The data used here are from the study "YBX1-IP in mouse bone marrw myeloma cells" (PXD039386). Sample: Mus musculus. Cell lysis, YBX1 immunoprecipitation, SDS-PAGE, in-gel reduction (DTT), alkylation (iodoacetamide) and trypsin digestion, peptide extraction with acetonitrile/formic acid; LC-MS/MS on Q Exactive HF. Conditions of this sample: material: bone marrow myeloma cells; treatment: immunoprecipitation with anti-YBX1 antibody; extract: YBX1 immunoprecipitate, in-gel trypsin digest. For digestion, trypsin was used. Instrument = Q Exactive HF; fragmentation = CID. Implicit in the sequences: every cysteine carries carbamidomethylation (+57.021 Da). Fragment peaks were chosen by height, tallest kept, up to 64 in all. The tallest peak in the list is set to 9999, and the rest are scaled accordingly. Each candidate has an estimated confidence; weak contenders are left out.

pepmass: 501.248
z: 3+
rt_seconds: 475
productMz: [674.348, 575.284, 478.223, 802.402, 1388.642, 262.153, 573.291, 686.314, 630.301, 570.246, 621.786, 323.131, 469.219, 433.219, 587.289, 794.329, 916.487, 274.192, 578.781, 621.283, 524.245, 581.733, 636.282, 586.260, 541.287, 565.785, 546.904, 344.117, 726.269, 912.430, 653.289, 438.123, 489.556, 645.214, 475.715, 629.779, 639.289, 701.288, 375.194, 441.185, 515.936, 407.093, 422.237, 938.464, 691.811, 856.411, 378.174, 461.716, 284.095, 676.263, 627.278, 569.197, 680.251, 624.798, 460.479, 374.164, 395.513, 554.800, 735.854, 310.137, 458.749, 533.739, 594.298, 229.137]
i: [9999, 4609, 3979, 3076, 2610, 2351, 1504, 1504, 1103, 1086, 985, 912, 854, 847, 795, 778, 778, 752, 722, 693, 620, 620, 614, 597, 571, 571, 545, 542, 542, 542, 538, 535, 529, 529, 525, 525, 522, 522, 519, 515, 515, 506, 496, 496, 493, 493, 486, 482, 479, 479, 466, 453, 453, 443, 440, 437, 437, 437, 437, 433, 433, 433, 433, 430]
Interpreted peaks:
mz,ion
262.153,y2
478.223,y4
674.348,y6
916.487,y8
458.749,y8^2
573.291,y10^2
630.301,y11^2
1388.642,y12
621.786,y11-17^2
686.314,y12-17^2
Shortlist:
- LENNDNKPVTN(deam)SR [0.98]
Chemical formula: C60H100N20O25
Share of listed intensity explained: 41%
Bonds covered: 7 of 12
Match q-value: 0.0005
Observed mass: 1500.722 Da
Residues whose order the peaks leave open: N4-D5, N6-K7, P8-V9, T10-N11, S12-R13